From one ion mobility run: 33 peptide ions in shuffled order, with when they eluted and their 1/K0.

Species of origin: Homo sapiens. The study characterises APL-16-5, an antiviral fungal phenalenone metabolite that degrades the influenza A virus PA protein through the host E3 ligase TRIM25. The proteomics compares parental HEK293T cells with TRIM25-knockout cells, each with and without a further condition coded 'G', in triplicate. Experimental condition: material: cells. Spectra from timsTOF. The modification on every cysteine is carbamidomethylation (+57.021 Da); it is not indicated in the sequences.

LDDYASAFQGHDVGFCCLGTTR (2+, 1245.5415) RT 57.6 min; 1/K0 = 1.328
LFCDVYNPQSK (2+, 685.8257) RT 37.3 min; 1/K0 = 0.977
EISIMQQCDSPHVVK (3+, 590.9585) RT 33.0 min; 1/K0 = 0.855
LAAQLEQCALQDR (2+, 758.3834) RT 35.8 min; 1/K0 = 1.029
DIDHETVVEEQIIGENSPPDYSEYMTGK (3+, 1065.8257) RT 64.3 min; 1/K0 = 1.061
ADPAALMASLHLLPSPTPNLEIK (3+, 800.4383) RT 84.1 min; 1/K0 = 1.019
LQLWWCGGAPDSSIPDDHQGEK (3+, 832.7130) RT 61.7 min; 1/K0 = 0.920
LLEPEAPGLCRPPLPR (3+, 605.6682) RT 49.1 min; 1/K0 = 0.864
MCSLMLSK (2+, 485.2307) RT 32.0 min; 1/K0 = 0.836
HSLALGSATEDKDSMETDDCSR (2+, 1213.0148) RT 20.0 min; 1/K0 = 1.260
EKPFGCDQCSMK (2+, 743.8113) RT 12.6 min; 1/K0 = 1.006
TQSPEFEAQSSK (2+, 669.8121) RT 13.1 min; 1/K0 = 0.955
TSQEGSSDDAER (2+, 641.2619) RT 6.3 min; 1/K0 = 0.926
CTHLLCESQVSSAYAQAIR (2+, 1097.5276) RT 43.5 min; 1/K0 = 1.225
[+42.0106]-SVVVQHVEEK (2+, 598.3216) RT 30.2 min; 1/K0 = 0.936
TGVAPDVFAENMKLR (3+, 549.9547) RT 54.3 min; 1/K0 = 0.830
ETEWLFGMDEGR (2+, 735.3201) RT 66.1 min; 1/K0 = 0.988
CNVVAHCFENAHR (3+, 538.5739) RT 13.9 min; 1/K0 = 0.817
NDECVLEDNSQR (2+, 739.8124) RT 16.1 min; 1/K0 = 0.991
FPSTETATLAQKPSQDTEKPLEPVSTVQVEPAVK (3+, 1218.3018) RT 48.1 min; 1/K0 = 1.212
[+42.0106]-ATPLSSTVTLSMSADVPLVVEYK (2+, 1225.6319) RT 75.6 min; 1/K0 = 1.332
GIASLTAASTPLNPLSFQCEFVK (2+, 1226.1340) RT 82.6 min; 1/K0 = 1.301
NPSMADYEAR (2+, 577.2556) RT 17.9 min; 1/K0 = 0.912
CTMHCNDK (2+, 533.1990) RT 1.4 min; 1/K0 = 0.855
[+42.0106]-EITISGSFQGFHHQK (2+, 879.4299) RT 29.2 min; 1/K0 = 1.084
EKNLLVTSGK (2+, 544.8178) RT 13.6 min; 1/K0 = 0.874
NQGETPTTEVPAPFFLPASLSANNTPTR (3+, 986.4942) RT 80.3 min; 1/K0 = 1.031
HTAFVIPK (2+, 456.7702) RT 25.3 min; 1/K0 = 0.870
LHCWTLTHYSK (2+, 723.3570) RT 22.3 min; 1/K0 = 1.027
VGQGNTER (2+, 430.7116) RT 3.0 min; 1/K0 = 0.766
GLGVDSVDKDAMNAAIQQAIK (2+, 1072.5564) RT 60.3 min; 1/K0 = 1.197
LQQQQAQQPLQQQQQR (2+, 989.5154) RT 11.9 min; 1/K0 = 1.139
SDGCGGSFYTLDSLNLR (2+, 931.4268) RT 64.3 min; 1/K0 = 1.132